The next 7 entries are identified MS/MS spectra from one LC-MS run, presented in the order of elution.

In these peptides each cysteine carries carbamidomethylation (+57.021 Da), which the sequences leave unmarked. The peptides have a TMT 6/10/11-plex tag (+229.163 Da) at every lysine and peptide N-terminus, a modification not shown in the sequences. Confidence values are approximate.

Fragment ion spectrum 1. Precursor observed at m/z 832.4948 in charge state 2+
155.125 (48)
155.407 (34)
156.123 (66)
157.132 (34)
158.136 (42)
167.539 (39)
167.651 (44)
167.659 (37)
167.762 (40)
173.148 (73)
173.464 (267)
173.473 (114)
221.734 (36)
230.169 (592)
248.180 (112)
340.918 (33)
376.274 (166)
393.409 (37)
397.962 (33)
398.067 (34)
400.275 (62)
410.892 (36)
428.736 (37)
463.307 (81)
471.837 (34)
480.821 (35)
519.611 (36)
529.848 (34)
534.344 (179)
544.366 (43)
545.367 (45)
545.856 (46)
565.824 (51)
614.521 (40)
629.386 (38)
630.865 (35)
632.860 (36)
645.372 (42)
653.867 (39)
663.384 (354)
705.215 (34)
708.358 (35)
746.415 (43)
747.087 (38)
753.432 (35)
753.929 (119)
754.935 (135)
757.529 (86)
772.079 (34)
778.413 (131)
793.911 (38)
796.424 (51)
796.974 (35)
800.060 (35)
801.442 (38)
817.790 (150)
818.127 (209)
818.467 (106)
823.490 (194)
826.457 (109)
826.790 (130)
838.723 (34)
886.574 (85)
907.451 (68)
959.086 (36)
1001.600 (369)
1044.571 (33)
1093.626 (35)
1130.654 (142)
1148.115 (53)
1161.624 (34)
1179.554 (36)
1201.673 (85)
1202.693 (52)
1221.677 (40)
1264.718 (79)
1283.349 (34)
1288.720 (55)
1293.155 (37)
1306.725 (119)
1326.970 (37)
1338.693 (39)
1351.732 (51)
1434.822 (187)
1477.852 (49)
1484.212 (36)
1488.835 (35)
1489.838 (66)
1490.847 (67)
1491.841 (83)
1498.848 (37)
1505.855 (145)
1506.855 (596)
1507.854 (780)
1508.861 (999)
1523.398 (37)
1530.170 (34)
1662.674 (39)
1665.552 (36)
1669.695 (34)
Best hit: GLKEDEASK (near certain, 99%)
Backbone bonds with an ion: 7 of 8; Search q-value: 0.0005; Protein: Isoleucine--tRNA ligase, cytoplasmic (CTHT_0007350, G0RYN8); Taxon: Chaetomium thermophilum; Order taken from the database: G1-L2
Labelled peaks: 230.169 [whole tag]; 1001.600 [b(5)]; 663.384 [y(4)]; 823.490 [prec-18^2]; 534.344 [y(3)]; 376.274 [y(1)]; 1130.654 [b(6)]; 778.413 [y(5)]; 757.529 [b(3)]; 886.574 [b(4)]; 1201.673 [b(7)]; 463.307 [y(2)]; 1264.718 [y(7)]; 907.451 [y(6)]; 400.275 [b(2)]; 1288.720 [b(8)]; 565.824 [b(6)^2]; 645.372 [y(4)-18]; 632.860 [y(7)^2]

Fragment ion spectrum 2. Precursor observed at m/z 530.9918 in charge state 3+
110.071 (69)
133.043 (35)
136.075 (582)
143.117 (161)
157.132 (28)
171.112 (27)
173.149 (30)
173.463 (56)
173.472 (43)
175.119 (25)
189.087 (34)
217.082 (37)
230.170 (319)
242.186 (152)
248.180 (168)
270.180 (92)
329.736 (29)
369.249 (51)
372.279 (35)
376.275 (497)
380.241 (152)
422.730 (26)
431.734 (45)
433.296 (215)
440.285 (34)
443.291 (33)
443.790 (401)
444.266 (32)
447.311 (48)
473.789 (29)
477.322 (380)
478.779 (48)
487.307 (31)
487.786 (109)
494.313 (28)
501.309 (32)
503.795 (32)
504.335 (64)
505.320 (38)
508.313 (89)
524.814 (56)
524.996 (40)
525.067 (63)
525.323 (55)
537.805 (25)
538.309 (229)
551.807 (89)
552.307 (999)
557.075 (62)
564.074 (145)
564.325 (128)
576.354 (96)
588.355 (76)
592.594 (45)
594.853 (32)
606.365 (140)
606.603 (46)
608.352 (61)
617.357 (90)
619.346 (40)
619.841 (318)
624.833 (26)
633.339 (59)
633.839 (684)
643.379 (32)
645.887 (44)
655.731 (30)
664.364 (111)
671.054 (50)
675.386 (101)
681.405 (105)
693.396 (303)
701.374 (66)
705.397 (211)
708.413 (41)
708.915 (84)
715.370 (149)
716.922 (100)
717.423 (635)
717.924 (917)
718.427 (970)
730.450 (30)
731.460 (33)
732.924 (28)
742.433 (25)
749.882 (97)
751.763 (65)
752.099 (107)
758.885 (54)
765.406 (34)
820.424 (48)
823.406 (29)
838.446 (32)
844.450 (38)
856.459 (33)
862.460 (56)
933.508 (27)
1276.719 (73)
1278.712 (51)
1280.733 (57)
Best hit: AKLDEAEK (very likely, 90%)
Backbone bonds with an ion: 7 of 7; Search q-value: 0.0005; Protein: Uncharacterized protein (CTHT_0043130, G0SAQ6); Taxon: Chaetomium thermophilum; Order taken from the database: none
Labelled peaks: 376.275 [y(1)]; 443.790 [b(4)^2]; 230.170 [whole tag]; 705.397 [y(4)]; 576.354 [y(3)]; 508.313 [b(5)^2]; 608.352 [b(7)^2]; 525.323 [prec-17^3]; 820.424 [y(5)]; 645.887 [y(7)^2]; 505.320 [y(2)]; 487.307 [y(2)-18]; 329.736 [b(2)^2]; 933.508 [y(6)]

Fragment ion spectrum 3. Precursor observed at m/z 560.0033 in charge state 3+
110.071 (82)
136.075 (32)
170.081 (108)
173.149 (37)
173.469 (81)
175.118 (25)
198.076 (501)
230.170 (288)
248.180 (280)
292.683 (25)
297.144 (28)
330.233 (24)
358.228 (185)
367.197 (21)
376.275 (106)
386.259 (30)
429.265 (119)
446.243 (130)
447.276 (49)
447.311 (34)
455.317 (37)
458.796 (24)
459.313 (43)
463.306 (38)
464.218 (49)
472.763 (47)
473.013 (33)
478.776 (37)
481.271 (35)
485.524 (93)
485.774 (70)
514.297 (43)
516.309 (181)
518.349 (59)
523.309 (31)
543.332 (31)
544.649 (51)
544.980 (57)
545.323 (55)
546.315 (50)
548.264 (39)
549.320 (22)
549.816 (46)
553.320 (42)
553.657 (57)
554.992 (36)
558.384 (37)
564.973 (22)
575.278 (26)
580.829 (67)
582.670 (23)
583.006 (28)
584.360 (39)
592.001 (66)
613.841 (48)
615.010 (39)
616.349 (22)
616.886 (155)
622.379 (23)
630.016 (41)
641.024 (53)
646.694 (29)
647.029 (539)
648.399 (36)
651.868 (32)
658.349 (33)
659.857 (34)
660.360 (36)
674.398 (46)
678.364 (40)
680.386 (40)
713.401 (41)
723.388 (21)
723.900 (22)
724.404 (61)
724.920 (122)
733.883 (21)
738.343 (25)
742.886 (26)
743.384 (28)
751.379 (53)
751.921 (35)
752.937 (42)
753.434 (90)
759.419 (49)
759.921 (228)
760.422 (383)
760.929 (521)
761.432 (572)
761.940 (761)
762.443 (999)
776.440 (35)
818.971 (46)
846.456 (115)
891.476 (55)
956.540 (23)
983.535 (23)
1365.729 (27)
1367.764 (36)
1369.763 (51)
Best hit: TDLKDEAAK (very likely, 90%)
Backbone bonds with an ion: 7 of 8; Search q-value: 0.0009; Protein: Oligopeptide transporter protein (CTHT_0074600, G0SI59); Taxon: Chaetomium thermophilum; Order taken from the database: L3-K4
Labelled peaks: 230.170 [whole tag]; 516.309 [b(5)^2]; 616.886 [y(7)^2]; 446.243 [b(2)]; 376.275 [y(1)]; 580.829 [b(6)^2]; 518.349 [y(3)]; 674.398 [y(8)^2]; 447.311 [y(2)]; 651.868 [b(8)^2]; 458.796 [b(4)^2]; 616.349 [b(7)^2]

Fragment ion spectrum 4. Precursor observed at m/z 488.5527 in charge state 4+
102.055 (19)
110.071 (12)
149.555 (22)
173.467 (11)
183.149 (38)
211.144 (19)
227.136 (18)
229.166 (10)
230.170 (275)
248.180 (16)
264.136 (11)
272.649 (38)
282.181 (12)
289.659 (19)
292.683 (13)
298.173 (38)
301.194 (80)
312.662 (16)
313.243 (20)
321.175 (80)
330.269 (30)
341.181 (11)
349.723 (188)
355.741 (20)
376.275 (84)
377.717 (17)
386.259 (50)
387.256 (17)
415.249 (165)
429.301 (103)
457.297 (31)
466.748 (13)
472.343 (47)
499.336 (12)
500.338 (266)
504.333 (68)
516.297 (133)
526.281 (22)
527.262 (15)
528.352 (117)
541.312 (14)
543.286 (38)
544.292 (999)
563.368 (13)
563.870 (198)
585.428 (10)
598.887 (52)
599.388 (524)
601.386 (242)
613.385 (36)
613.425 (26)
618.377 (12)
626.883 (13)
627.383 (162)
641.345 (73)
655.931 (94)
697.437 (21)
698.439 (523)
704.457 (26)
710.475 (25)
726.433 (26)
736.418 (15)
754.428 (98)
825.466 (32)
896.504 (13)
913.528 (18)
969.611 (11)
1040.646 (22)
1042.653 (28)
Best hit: ANEPLAAKPPQK (near certain, 99%)
Backbone bonds with an ion: 10 of 11; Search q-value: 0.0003; Protein: Uncharacterized protein (CTHT_0004480, G0RXW0); Taxon: Chaetomium thermophilum; Order taken from the database: A1-N2
Labelled peaks: 544.292 [b(3)]; 599.388 [y(7)^2]; 698.439 [y(4)]; 230.170 [whole tag]; 500.338 [internal AAK]; 601.386 [y(3)]; 563.870 [y(6)^2]; 349.723 [y(4)^2]; 415.249 [b(2)]; 627.383 [b(8)^2]; 516.297 [a(3)]; 528.352 [y(5)^2]; 429.301 [internal AK]; 754.428 [b(5)]; 655.931 [y(8)^2]; 376.275 [y(1)]; 301.194 [y(3)^2]; 641.345 [b(4)]; 504.333 [y(2)]; 183.149 [internal PL-28]; 825.466 [b(6)]; 726.433 [a(5)]; 613.425 [internal LAAK]; 704.457 [y(9)^2]; 710.475 [internal PLAAK]; 526.281 [b(3)-18]; 102.055 [imm E]; 211.144 [internal PL]; 387.256 [a(2)]; 527.262 [b(3)-17]; 736.418 [b(5)-18]; 292.683 [y(3)-17^2]; 896.504 [b(7)]; 618.377 [b(8)-18^2]; 282.181 [internal PLA]

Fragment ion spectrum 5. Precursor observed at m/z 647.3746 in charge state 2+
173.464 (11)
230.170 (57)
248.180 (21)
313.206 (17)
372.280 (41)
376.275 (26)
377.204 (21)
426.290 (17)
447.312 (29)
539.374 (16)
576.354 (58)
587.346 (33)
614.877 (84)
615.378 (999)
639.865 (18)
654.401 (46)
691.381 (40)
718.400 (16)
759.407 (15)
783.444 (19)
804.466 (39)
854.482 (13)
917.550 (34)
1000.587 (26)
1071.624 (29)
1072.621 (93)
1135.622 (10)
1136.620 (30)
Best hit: M(+15.99)IIDEAK (very likely, 90%)
Backbone bonds with an ion: 6 of 6; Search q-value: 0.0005; Protein: T-complex protein 1 subunit epsilon (CTHT_0044220, G0S918); Taxon: Chaetomium thermophilum; Order taken from the database: none
Labelled peaks: 615.378 [prec-64^2]; 576.354 [y(3)]; 230.170 [whole tag]; 654.401 [b(4)-64]; 691.381 [y(4)]; 804.466 [y(5)]; 917.550 [y(6)]; 447.312 [y(2)]; 376.275 [y(1)]; 377.204 [b(1)]; 783.444 [b(5)-64]; 426.290 [b(2)-64]; 718.400 [b(4)]; 539.374 [b(3)-64]; 854.482 [b(6)-64]

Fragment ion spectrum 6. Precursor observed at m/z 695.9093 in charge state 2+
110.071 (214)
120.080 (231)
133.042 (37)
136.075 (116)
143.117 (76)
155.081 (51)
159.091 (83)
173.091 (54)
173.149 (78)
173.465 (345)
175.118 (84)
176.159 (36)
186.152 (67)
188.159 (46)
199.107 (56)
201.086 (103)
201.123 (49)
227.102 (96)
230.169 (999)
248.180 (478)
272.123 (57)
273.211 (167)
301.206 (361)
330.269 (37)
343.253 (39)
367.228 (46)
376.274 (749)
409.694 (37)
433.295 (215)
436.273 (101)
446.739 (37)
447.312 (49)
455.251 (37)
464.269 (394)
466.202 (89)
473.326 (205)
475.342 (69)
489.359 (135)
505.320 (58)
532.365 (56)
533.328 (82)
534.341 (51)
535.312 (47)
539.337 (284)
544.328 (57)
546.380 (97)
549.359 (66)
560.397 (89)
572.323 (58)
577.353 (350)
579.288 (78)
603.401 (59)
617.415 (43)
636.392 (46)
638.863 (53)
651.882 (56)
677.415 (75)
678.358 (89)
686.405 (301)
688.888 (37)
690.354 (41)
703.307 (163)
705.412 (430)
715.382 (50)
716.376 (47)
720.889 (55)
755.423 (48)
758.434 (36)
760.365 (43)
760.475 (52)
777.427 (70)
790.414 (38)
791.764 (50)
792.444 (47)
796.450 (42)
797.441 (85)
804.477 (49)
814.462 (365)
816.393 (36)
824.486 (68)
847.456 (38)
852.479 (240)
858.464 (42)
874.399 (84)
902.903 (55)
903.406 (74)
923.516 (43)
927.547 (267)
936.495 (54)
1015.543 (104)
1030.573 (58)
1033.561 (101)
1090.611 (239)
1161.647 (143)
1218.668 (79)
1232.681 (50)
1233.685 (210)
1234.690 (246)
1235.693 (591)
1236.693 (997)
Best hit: AYLQFYK (near certain, 99%)
Backbone bonds with an ion: 6 of 6; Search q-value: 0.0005; Protein: Letm1 RBD domain-containing protein (CTHT_0016190, G0S270); Taxon: Chaetomium thermophilum; Order taken from the database: none
Labelled peaks: 230.169 [whole tag]; 376.274 [y(1)]; 705.412 [b(4)]; 464.269 [b(2)]; 814.462 [y(4)]; 301.206 [b(1)]; 577.353 [b(3)]; 686.405 [y(3)]; 539.337 [y(2)]; 927.547 [y(5)]; 852.479 [b(5)]; 1090.611 [y(6)]; 120.080 [imm F]; 273.211 [a(1)]; 136.075 [imm Y]; 1015.543 [b(6)]; 436.273 [a(2)]; 797.441 [y(4)-17]; 677.415 [a(4)]; 824.486 [a(5)]; 549.359 [a(3)]; 796.450 [y(4)-18]

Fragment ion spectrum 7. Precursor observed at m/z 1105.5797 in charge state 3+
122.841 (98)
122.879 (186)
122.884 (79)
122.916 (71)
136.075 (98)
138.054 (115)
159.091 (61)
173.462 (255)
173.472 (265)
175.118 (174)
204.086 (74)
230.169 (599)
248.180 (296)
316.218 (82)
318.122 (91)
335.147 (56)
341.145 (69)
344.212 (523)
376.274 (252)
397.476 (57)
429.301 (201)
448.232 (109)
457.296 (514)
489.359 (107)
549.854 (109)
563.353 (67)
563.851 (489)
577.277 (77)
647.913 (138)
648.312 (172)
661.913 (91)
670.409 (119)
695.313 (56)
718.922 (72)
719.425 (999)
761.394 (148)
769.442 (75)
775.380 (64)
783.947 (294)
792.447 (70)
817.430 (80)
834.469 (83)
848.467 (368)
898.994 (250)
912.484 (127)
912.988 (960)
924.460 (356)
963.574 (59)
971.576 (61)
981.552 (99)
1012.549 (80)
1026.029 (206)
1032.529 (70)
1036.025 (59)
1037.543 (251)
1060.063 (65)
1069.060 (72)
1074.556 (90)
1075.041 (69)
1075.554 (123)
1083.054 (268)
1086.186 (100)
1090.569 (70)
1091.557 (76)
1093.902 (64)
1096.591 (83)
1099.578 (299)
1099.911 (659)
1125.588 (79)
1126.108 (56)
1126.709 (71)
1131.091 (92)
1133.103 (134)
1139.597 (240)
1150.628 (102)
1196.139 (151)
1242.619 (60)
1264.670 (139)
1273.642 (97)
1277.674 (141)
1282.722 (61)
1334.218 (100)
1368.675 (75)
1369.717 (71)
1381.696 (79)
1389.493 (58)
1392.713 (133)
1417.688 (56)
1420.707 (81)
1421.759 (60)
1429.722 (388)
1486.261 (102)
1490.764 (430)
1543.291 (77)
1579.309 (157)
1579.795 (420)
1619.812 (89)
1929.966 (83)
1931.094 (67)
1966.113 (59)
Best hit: NLPSQKPVDEEEPENLLYLAEICR (near certain, 99%)
Backbone bonds with an ion: 19 of 23; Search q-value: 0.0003; Protein: Putative rab guanyl-nucleotide exchange factor (CTHT_0000130, G0RXR6); Taxon: Chaetomium thermophilum; Order taken from the database: P3-Q5, P7-V8, P13-E14
Labelled peaks: 719.425 [b(9)^2]; 912.988 [b(12)^2]; 1099.911 [prec-17^3]; 230.169 [whole tag]; 344.212 [b(1)]; 457.296 [b(2)]; 563.851 [b(6)^2]; 1490.764 [y(12)]; 1429.722 [y(22)^2]; 848.467 [b(11)^2]; 924.460 [y(7)]; 1099.578 [prec-18^3]; 783.947 [b(10)^2]; 1083.054 [b(15)^2]; 1037.543 [y(8)]; 1139.597 [b(16)^2]; 1026.029 [b(14)^2]; 429.301 [a(2)]; 175.118 [y(1)]; 648.312 [y(5)]; 1196.139 [b(17)^2]; 761.394 [y(6)]; 1277.674 [b(18)^2]; 1264.670 [y(10)]; 670.409 [internal PSQK]; 448.232 [y(3)]; 1150.628 [y(9)]; 1486.261 [y(23)^2]; 1334.218 [b(19)^2]; 136.075 [imm Y]; 1273.642 [y(19)^2]; 1131.091 [b(16)-17^2]; 318.122 [y(2)-17]; 661.913 [b(8)^2]; 1619.812 [y(13)]; 316.218 [a(1)]; 1420.707 [y(22)-18^2]; 577.277 [y(4)]; 769.442 [b(5)]; 341.145 [internal PEN]; 335.147 [y(2)]

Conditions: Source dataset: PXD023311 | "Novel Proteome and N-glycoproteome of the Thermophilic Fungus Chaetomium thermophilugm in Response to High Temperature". Organism of origin: Thermochaetoides thermophila. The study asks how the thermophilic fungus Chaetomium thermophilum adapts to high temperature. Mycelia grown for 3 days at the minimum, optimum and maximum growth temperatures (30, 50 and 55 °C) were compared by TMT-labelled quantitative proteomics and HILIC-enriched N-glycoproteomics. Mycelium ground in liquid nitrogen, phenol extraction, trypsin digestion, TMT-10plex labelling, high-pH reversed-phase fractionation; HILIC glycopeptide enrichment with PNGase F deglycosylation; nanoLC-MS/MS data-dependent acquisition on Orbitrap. The peptides result from digestion with trypsin. The instrument was Q Exactive Plus, and the fragmentation method was HCD.